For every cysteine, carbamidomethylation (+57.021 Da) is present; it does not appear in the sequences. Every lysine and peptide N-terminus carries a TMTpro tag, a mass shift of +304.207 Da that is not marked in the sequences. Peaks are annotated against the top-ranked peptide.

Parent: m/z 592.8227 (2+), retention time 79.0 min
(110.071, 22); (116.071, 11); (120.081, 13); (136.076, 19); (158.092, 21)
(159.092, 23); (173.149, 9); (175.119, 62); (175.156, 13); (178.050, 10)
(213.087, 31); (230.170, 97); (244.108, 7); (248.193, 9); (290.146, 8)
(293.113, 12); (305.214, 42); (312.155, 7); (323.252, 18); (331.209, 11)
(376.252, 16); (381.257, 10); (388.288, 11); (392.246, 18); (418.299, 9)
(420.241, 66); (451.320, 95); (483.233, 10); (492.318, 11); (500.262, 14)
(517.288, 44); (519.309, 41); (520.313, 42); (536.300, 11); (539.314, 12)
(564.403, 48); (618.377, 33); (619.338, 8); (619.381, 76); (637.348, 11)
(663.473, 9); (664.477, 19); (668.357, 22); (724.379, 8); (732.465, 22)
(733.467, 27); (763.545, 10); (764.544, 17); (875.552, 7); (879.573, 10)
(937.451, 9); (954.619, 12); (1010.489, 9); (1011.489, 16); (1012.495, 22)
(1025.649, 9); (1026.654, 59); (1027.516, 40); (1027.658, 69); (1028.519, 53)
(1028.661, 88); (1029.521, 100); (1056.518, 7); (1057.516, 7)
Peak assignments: y1 +R 175.119, y3 +GV 331.209, y4 +W 517.288, b1 +A 376.252, b2 +Y 539.314, b3 +E 668.357, y1-17 158.092, y4-17 500.262, immonium Y 136.076, immonium W 159.092, cleaved tag 305.214
Candidate: AYEWGVR
Reliability: tentative
Alternative assignments: none

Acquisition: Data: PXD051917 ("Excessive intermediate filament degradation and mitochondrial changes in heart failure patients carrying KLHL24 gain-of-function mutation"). Source species: Homo sapiens. Proteolysis was carried out with trypsin. These are HCD spectra acquired on Orbitrap Exploris 480.